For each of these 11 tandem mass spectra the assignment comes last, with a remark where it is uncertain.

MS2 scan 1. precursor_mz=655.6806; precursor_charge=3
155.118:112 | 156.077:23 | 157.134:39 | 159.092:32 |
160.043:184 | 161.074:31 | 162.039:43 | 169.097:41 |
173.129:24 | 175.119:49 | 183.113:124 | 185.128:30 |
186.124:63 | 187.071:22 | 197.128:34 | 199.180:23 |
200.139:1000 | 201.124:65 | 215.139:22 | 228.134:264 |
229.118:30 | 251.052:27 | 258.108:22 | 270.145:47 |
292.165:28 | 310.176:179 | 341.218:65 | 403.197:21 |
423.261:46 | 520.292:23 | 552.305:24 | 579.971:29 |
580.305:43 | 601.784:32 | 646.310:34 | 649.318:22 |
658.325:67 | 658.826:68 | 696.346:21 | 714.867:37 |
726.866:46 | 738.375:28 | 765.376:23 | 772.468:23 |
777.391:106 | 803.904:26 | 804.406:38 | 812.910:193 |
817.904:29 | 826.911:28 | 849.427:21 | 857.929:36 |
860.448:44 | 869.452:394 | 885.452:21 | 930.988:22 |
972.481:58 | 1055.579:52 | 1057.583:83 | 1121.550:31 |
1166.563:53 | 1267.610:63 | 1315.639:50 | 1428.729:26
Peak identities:
157.134	LA-CO internal
159.092	immonium W
185.128	LA internal
200.139	a2
228.134	b2
292.165	y2-H2O
310.176	y2
341.218	b3
423.261	y3
552.305	y4
579.971	y14^3
580.305	y14^3+i
726.866	y11^2
738.375	y5
777.391	y12^2
803.904	y13-H2O^2
804.406	y13-H2O^2+i
812.910	y13^2
860.448	y14-H2O^2
869.452	y14^2
885.452	y6
972.481	y7
1166.563	y9
1267.610	y10
Possible sequences:
* NILATK[Carbamidomethyl]TGHSFWEIYK [probable]
Formula: C92H137N23O25; Precursor error: +2.2 ppm; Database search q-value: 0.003; Protein match: Serine-protein kinase ATM (ATM, Q13315)

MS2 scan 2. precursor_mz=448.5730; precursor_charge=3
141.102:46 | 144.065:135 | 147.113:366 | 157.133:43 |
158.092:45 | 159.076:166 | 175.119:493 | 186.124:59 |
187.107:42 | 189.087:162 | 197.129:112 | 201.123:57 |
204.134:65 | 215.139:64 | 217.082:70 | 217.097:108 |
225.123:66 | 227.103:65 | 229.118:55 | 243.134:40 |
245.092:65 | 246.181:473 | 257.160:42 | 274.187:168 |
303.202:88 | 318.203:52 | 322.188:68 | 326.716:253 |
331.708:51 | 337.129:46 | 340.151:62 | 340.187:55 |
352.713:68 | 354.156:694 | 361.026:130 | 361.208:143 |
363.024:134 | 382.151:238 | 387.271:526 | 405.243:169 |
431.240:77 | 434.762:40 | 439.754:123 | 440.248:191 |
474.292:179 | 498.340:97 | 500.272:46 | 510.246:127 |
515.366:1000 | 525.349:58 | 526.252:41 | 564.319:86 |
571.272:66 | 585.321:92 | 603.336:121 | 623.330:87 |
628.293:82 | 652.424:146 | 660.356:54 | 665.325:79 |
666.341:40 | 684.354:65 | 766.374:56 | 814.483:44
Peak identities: no assignments
Possible sequences: no reliable match

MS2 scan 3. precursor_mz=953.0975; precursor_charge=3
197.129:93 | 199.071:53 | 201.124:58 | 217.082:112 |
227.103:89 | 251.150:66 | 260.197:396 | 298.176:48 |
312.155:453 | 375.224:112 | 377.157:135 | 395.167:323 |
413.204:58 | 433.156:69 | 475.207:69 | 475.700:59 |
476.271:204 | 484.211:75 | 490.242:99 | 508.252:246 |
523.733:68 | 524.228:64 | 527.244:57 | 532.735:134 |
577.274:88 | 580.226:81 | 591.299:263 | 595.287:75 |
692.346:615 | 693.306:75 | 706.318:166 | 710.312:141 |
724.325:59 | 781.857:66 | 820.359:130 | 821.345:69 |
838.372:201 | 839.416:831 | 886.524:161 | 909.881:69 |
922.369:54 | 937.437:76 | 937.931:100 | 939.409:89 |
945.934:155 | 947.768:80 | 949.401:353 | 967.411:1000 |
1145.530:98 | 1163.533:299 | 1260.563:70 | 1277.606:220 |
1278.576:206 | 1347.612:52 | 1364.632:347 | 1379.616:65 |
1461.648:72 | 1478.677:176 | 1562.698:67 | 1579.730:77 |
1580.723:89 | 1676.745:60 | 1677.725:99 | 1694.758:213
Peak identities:
197.129	PV internal
199.071	SE-H2O internal
201.124	LS internal
217.082	SE internal
227.103	EP internal
251.150	HL internal
260.197	y2
312.155	PVD internal
375.224	y3
377.157	b3-H2O
395.167	b3
413.204	PVDT internal
433.156	TDTD internal
475.207	b8-H2O^2
475.700	b8-NH3^2
476.271	y4
484.211	b8^2
490.242	b4-H2O
508.252	b4
523.733	b9-H2O^2
524.228	b9-NH3^2
527.244	PVDTN internal
532.735	b9^2
577.274	b5-H2O
591.299	y5
595.287	b5
692.346	y6
706.318	b6-H2O
724.325	b6
781.857	y14-NH3^2
820.359	b7-H2O
821.345	b7-NH3
838.372	b7
839.416	y7
937.437	y17-NH3^2
937.931	y17-NH3^2+i
945.934	y17^2
949.401	b8-H2O
967.411	b8
1145.530	b10-H2O
1163.533	b10
1260.563	b11-H2O
1277.606	y11
1347.612	y12-NH3
1364.632	y12
1379.616	b12
1461.648	y13-NH3
1478.677	y13
1579.730	y14
1580.723	y14+i
1676.745	y15-H2O
1694.758	y15
Possible sequences:
* EQHLSENEPVDTNSD[Dehydrated]NNLFTDTDLK [likely]
* EQHLSENEPVDTNS[Dehydrated]DNNLFTDTDLK [unlikely]
Positional isomers that this scan does not fully resolve.
Protein match: Nibrin (NBN, O60934)

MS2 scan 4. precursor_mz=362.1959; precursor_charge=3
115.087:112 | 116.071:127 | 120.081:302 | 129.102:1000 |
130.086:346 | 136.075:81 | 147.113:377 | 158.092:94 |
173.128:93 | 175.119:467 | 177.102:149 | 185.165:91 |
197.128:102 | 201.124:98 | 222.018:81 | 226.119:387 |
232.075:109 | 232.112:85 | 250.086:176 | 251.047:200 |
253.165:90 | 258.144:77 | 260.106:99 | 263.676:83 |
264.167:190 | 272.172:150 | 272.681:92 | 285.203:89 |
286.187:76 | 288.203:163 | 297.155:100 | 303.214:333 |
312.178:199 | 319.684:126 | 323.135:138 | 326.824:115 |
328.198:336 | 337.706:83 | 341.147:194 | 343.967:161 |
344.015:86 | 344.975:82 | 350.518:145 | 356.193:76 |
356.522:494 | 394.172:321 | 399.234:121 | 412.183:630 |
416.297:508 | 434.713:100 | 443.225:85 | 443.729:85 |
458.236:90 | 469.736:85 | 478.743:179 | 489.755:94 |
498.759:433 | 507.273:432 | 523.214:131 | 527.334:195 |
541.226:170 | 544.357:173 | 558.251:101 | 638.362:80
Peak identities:
129.102	y1-H2O
130.086	y1-NH3
147.113	y1
264.167	y4-NH3^2
272.681	y4^2
285.203	y2-H2O
286.187	y2-NH3
297.155	b3-H2O
303.214	y2
319.684	y5-NH3^2
328.198	y5^2
356.193	p-H2O^3
356.522	p-NH3^3
412.183	b4-H2O
416.297	y3
469.736	b8^2
498.759	y8-NH3^2
507.273	y8^2
523.214	b5-H2O
527.334	y4-NH3
541.226	b5
544.357	y4
638.362	y5-NH3
Possible sequences:
* ADKDE[Dehydrated]QIRK [possible]
* AD[Dehydrated]KDEQIRK [unlikely]
* ADKD[Dehydrated]EQIRK [unlikely]
Positional isomers that this scan does not fully resolve.
Protein match: DNA repair protein RAD50 (RAD50, Q92878)

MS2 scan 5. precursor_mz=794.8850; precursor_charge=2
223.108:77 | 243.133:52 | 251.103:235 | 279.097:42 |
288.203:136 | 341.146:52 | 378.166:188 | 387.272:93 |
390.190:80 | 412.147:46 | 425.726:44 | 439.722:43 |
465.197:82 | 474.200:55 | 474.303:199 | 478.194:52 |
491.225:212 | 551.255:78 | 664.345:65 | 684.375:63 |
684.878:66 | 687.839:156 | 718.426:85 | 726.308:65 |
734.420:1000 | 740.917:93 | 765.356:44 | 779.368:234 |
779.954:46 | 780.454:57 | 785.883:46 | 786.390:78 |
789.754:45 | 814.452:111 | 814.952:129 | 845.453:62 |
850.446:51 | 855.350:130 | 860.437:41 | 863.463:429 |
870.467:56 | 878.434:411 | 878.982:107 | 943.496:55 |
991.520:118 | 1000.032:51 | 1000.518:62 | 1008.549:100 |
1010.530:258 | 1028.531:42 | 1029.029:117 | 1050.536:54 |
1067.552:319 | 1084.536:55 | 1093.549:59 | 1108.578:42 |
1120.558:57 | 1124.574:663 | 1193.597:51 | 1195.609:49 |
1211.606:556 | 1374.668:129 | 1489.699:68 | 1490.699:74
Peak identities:
223.108	YS-CO internal
251.103	YS internal
279.097	DY internal
288.203	y2
378.166	b3
387.272	y3
465.197	b4
474.303	y4
687.839	y12^2
726.308	b7
734.420	y6
785.883	p-H2O^2
786.390	p-H2O^2+i
845.453	y7-H2O
855.350	b8
863.463	y7
1010.530	y8
1067.552	y9
1124.574	y10
1193.597	y11-H2O
1211.606	y11
1374.668	y12
1489.699	y13
1490.699	y13+i
Possible sequences:
* VDYSGGFEP[Oxidation]FSVLR [likely]

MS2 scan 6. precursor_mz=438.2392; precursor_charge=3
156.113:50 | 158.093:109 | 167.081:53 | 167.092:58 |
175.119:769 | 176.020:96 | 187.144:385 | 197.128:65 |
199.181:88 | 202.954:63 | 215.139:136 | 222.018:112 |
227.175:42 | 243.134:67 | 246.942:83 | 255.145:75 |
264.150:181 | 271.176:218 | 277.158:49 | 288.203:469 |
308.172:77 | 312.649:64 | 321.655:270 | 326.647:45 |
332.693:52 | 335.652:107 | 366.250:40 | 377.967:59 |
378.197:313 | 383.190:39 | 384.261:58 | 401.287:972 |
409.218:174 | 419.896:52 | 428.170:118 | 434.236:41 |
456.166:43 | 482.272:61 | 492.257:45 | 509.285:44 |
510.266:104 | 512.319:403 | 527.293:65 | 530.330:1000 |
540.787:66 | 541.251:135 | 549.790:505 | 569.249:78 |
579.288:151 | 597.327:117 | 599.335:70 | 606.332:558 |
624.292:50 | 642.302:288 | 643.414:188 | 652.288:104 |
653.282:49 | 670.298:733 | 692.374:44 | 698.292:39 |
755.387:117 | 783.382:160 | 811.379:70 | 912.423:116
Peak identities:
158.093	y1-NH3
175.119	y1
187.144	a2
197.128	b2-H2O
199.181	LL-CO internal
215.139	b2
227.175	LL internal
243.134	LE internal
271.176	y2-NH3
288.203	y2
308.172	LH[Carbamidomethyl] internal
326.647	b5-H2O^2
335.652	b5^2
383.190	b6-H2O^2
384.261	y3-NH3
401.287	y3
409.218	b3
456.166	H[Carbamidomethyl]TC[Carbamidomethyl] internal
482.272	a4
492.257	b4-H2O
510.266	b4
512.319	y4-H2O
530.330	y4
540.787	y8-H2O^2
549.790	y8^2
569.249	LH[Carbamidomethyl]TC[Carbamidomethyl] internal
597.327	y9-H2O^2
606.332	y9^2
642.302	a5
643.414	y5
652.288	b5-H2O
670.298	b5
755.387	a6
783.382	b6
912.423	b7
Possible sequences:
* TLH[Carbamidomethyl]TC[Carbamidomethyl]LELLR [probable]
Formula: C56H97N17O17S; Precursor error: -0.9 ppm; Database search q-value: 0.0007; Protein match: Double-strand break repair protein MRE11 (MRE11, P49959)

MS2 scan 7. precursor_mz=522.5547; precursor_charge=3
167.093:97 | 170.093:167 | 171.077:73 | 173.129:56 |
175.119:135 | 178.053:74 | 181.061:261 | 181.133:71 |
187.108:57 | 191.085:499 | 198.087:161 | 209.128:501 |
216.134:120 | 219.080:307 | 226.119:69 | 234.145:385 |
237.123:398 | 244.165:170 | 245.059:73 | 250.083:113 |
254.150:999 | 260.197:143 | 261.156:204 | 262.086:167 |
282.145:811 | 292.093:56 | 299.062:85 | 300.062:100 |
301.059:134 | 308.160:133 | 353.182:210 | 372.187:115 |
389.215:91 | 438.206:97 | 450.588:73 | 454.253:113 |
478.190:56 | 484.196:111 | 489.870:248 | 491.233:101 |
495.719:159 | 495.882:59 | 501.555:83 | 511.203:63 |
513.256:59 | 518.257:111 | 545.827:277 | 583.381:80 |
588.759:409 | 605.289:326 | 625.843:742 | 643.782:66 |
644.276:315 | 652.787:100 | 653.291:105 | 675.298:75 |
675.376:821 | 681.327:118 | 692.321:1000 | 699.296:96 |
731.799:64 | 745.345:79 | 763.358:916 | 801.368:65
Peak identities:
198.087	b2-CH4SO
216.134	y2-H2O
234.145	y2
245.059	b2-NH3
262.086	b2
438.206	y7^2
495.719	y8^2
588.759	y9^2
643.782	y10-H2O^2
644.276	y10-NH3^2
652.787	y10^2
653.291	y10^2+i
681.327	y6
Possible sequences:
* NM[Oxidation]QWDH[Carbamidomethyl]C[Carbamidomethyl]TSVSK [possible]

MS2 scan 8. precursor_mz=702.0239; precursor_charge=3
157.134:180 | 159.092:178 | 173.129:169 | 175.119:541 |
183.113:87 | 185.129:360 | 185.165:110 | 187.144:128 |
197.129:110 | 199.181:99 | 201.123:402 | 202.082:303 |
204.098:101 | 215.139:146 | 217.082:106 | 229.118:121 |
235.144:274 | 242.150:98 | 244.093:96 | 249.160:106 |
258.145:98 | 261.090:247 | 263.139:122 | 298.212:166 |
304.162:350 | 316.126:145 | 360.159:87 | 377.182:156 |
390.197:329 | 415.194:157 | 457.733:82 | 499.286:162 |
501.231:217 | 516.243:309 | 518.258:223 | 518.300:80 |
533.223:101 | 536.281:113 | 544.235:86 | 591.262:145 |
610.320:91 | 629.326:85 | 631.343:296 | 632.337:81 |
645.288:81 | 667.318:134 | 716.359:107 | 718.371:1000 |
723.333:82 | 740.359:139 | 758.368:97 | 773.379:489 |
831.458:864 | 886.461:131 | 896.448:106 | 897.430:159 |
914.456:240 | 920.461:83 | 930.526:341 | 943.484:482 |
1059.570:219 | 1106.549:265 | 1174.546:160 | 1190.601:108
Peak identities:
173.129	IS-CO internal
183.113	IS-H2O internal
187.144	TL-CO internal
197.129	TL-H2O internal
201.123	IS internal
202.082	b2
215.139	TL internal
229.118	VE internal
242.150	LQ internal
244.093	NE internal
258.145	y2-H2O
261.090	ME internal
316.126	b3
360.159	MEV internal
390.197	y3
415.194	b4
457.733	b8^2
501.231	y4-NH3
516.243	a5
518.258	y4
544.235	b5
631.343	y5
645.288	b6
718.371	y6
740.359	b7-H2O
758.368	b7
831.458	y7
886.461	y15-NH3^2
896.448	b8-H2O
897.430	b8-NH3
914.456	b8
930.526	y8
943.484	y16-NH3^2
1059.570	y9
1174.546	b10
1190.601	y10
Possible sequences:
* NSNVETLK[Formyl]MEVISLQNEK [probable]
Formula: C88H150N24O33S; Precursor error: -0.9 ppm; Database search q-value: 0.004; Protein match: DNA repair protein RAD50 (RAD50, Q92878)

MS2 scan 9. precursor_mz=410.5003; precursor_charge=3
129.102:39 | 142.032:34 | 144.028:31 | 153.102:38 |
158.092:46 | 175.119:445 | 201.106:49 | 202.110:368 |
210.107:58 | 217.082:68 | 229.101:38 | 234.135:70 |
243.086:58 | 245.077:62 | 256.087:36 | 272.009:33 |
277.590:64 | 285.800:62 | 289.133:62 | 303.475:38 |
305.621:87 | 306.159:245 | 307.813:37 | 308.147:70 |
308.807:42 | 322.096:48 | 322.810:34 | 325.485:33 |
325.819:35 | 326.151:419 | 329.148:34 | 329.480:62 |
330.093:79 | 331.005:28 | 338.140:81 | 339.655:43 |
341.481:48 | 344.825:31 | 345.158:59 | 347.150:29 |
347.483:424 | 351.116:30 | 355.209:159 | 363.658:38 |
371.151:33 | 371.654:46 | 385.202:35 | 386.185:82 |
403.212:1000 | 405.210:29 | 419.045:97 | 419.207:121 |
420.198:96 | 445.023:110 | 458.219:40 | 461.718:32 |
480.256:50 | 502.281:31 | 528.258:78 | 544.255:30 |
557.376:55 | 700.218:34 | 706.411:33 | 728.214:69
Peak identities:
158.092	y1-NH3
175.119	y1
201.106	PM-CO internal
202.110	y3^2
229.101	PM internal
289.133	y2-NH3
306.159	y2
385.202	y3-H2O
386.185	y3-NH3
403.212	y3
445.023	b3
502.281	y4
700.218	a6
728.214	b6
Possible sequences:
* DEM[Oxidation]LGLVPMR with an iron(III) ion in place of three protons (+52.911 Da) (unlocalised) [probable]
Protein match: DNA repair protein RAD50 (RAD50, Q92878)

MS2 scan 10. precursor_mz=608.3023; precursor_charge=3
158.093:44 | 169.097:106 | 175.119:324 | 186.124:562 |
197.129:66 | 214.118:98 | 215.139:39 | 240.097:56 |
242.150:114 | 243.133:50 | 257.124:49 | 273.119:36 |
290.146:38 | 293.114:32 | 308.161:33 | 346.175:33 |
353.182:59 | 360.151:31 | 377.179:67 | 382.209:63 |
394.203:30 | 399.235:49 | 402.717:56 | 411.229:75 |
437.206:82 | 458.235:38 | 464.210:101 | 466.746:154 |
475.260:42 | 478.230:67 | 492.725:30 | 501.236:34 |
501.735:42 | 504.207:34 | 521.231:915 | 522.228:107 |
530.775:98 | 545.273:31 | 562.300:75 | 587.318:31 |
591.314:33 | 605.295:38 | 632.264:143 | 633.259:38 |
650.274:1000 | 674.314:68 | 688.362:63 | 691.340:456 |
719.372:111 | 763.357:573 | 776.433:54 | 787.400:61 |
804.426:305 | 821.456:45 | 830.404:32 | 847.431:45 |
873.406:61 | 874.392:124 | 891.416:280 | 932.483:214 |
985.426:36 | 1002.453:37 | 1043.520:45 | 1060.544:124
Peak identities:
158.093	y1-NH3
175.119	y1
186.124	a2
214.118	b2
215.139	EL-CO internal
242.150	LQ internal
243.133	EL internal
257.124	QQ internal
273.119	y2-NH3
290.146	y2
293.114	YE internal
346.175	b5^2
360.151	y3-NH3
377.179	y3
382.209	b3-NH3
394.203	b6-NH3^2
399.235	b3
402.717	b6^2
437.206	y8-H2O^2
458.235	b7-NH3^2
464.210	y4
466.746	b7^2
478.230	K[Carbamidomethyl]YE internal
501.236	y9-H2O^2
501.735	y9-H2O^2+i
504.207	y5-NH3
521.231	y5
530.775	b8^2
545.273	b4-NH3
562.300	b4
587.318	b9^2
591.314	K[Carbamidomethyl]YEL internal
632.264	y6-H2O
650.274	y6
674.314	b5-NH3
691.340	b5
763.357	y7
776.433	a6
787.400	b6-NH3
804.426	b6
873.406	y8-H2O
874.392	y8-NH3
891.416	y8
932.483	b7
1002.453	y9-NH3
1043.520	b8-NH3
1060.544	b8
Possible sequences:
* NVK[Carbamidomethyl]YELQQLEGSSDR [probable]
Formula: C76H123N23O29; Precursor error: -0.3 ppm; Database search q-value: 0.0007; Protein match: DNA repair protein RAD50 (RAD50, Q92878)

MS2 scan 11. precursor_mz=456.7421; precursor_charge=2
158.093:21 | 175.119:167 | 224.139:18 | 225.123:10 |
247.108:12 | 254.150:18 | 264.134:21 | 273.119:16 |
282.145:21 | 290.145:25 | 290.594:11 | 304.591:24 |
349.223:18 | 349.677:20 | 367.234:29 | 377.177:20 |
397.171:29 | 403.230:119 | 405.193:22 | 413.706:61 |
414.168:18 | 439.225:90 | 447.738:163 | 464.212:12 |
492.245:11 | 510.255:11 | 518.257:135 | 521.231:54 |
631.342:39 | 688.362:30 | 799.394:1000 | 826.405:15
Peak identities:
158.093	y1-NH3
175.119	y1
225.123	b2
254.150	a3
264.134	b3-H2O
273.119	y2-NH3
282.145	b3
290.145	y2
397.171	Q[Ammonia-loss]GID internal
403.230	y3
447.738	p-H2O^2
492.245	b5-H2O
510.255	b5
518.257	y4
631.342	y5
688.362	y6
799.394	y7
Possible sequences:
* LQ[Ammonia-loss]GIDLDR [likely]

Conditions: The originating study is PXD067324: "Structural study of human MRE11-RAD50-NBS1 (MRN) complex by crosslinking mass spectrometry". Organism(s): Homo sapiens. Digestion: trypsin. The mass spectrometer was Orbitrap Exploris 480. Multiply charged fragments may be listed at their singly charged m/z, since the data were charge-deconvoluted.